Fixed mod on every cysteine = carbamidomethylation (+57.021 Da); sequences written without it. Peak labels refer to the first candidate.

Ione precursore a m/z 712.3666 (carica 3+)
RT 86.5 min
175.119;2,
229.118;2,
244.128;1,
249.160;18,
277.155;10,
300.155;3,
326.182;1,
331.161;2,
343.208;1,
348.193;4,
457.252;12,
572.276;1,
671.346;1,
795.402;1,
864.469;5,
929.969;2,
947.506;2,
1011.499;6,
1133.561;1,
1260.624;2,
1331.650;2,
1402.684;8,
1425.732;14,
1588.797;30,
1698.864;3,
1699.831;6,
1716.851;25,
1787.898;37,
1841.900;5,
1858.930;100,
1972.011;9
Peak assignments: 175.119 [y1 +R] | 343.208 [y3 +PA] | 457.252 [y4 +N] | 572.276 [y5 +D] | 671.346 [y6 +V] | 1425.732 [y12] | 1588.797 [y13 +Y] | 1716.851 [y14 +Q] | 1787.898 [y15 +A] | 1858.930 [y16 +A] | 929.969 [y16 2+] | 1972.011 [y17 +L] | 277.155 [b2 +YL] | 348.193 [b3 +A] | 326.182 [y3-NH3] | 1699.831 [y14-NH3] | 1841.900 [y16-NH3] | 249.160 [a2]
Top hit: YLAAQYGQNRLWVDNPAR
Probability: 0.50
Close rivals: YLAAQYGQNRIWVDNPAR (prob. 0.50)
I/L variants: identical fragment masses.
Precursor neutral mass: 2134.078 Da

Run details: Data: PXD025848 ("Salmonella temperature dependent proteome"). The origin of the sample is Salmonella enterica subsp. enterica serovar Typhimurium str. 14028S. Protease: trypsin. Data were collected on Q Exactive.